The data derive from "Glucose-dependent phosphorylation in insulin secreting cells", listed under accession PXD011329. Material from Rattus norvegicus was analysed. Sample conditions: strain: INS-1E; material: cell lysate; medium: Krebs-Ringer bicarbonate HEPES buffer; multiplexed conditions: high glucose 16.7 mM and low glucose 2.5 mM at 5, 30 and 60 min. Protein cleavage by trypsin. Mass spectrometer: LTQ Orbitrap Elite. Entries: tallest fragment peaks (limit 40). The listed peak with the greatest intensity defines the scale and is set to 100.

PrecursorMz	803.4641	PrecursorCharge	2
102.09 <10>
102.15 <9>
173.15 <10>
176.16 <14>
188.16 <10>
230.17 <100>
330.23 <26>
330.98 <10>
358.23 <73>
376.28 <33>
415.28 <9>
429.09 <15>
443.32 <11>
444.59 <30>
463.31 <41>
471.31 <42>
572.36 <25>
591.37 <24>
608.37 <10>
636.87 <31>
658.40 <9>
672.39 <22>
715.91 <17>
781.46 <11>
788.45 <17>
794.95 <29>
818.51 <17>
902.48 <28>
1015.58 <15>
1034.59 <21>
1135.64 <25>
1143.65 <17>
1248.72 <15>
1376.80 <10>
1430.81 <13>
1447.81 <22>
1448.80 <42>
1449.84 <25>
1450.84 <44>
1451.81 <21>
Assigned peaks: y1 376.28, y2 463.31, y3 591.37, y5 818.51, y7 1034.59, y8 1135.64, y9 1248.72, b1 358.23, b2 471.31, b3 572.36, b5 788.45, b6 902.48, b7 1015.58, a1 330.23, a2 443.32, precursor-NH3 2+ 794.95, whole tag 230.17
Call: [TMT6plex]-QLTSENLQSK[TMT6plex], 0.99
Modifications: a TMT 6/10/11-plex tag on the N-terminus and a TMT 6/10/11-plex tag on K10 | Elemental formula: C63[13C]8H122N16[15N]2O23 | Matched intensity: 57% | Bond coverage: 8 of 9 | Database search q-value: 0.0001 | Source protein: Electron transfer flavoprotein-ubiquinone oxidoreductase, mitochondrial (Etfdh, Q6UPE1) | Taxon: Rattus norvegicus | Measured neutral mass: 1604.914 Da | Order not shown by the fragments: S4-E5